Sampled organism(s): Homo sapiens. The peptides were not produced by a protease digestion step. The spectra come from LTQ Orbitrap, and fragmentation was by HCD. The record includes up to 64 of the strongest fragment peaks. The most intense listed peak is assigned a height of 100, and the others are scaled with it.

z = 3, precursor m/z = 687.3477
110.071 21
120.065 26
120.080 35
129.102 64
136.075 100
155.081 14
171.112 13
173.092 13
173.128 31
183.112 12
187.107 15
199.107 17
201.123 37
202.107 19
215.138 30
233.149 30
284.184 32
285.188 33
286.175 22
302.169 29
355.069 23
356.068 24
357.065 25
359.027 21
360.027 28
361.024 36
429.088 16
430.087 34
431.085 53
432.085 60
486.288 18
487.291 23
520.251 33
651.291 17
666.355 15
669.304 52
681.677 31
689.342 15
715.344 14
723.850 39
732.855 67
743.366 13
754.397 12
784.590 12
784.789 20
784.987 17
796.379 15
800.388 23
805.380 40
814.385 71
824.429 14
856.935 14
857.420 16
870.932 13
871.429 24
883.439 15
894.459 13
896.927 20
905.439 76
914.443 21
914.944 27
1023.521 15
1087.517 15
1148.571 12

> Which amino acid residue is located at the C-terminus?
T, that is, threonine.

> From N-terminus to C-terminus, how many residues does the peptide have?
Peptide length = 19 residues.

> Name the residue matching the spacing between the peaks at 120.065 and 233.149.
Taking the difference yields 113.084, in agreement with leucine or isoleucine (L/I), residue mass 113.084.

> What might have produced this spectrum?
TPSKQSNNKYAASSYLSLT
ID confidence: 0.99

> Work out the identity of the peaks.
120.065  y1+
136.075  immonium Y
171.112  a2+
199.107  b2+
215.138  y2-H2O+
233.149  y2+
302.169  y3-H2O+
520.251  NNKY internal
681.677  precursor-NH3+++
689.342  b13++
723.850  b14-H2O++
732.855  b14++
743.366  b7+
805.380  b15-H2O++
814.385  b15++
857.420  b8+
870.932  b16++
871.429  b16++ M+1
894.459  y9-H2O+
905.439  b17-H2O++
914.443  b17++
914.944  b17++ M+1
1148.571  b10+